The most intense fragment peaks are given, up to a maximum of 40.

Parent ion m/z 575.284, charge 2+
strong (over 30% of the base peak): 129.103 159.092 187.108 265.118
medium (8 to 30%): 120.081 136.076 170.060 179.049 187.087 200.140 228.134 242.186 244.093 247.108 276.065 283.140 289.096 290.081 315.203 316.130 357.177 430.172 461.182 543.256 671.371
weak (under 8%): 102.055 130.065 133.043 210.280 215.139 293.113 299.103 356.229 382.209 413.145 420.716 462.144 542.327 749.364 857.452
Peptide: EYWENLKPA
Match probability: 0.99
Runners-up: none
Chemical formula: C54H76N12O16; Bonds covered: 5 of 8; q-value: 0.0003; Peptide ends: one end was not made by the enzyme; Stretches of unproven order: E1-Y2, N5-L6, P8-A9
Fragment ions: 102.055: a1, 136.076: imm Y, 159.092: imm W, 187.108: y2, 200.140: internal NL-CO, 228.134: internal NL, 242.186: internal LK, 244.093: internal EN, 265.118: a2, 293.113: b2, 315.203: y3, 316.130: internal WE, 356.229: internal NLK, 357.177: internal ENL, 420.716: y7-NH3 2+, 430.172: internal WEN, 461.182: b3-H2O, 542.327: y5, 543.256: internal WENL, 671.371: y6, 857.452: y7

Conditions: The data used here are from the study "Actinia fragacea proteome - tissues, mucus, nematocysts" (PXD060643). Sampled organism(s): Actinia fragacea. Conditions of this sample: extract: SDT buffer protein extract, trypsin digest. Protease used: trypsin. Data were collected with HCD fragmentation on Q Exactive HF.